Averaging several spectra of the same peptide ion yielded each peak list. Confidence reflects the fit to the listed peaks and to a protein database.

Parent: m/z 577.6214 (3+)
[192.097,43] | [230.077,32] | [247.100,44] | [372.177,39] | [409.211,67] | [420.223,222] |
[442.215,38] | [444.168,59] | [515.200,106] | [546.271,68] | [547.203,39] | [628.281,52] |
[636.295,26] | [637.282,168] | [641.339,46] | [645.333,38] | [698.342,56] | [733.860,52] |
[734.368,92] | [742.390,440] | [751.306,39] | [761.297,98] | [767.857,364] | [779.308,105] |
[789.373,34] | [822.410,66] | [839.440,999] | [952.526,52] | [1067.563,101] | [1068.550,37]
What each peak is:
| m/z | ion |
|---|---|
| 230.077 | int. DGG |
| 247.100 | b2-H2O |
| 409.211 | y3 |
| 420.223 | y7^2 |
| 546.271 | y4 |
| 547.203 | b6-H2O |
| 645.333 | y5 |
| 698.342 | y13^2 |
| 733.860 | y14^2 |
| 734.368 | y14^2 M+1 |
| 742.390 | y6 |
| 751.306 | a8 |
| 761.297 | b8-H2O |
| 779.308 | b8 |
| 822.410 | y7-NH3 |
| 839.440 | y7 |
| 952.526 | y8 |
Best hit: YTADGGVDIPPVHAYR - 99%
Mods: none | Calculated monoisotopic mass: 1729.8424 Da

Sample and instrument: The biological source of the sample is Zea mays. Fragmented using CID.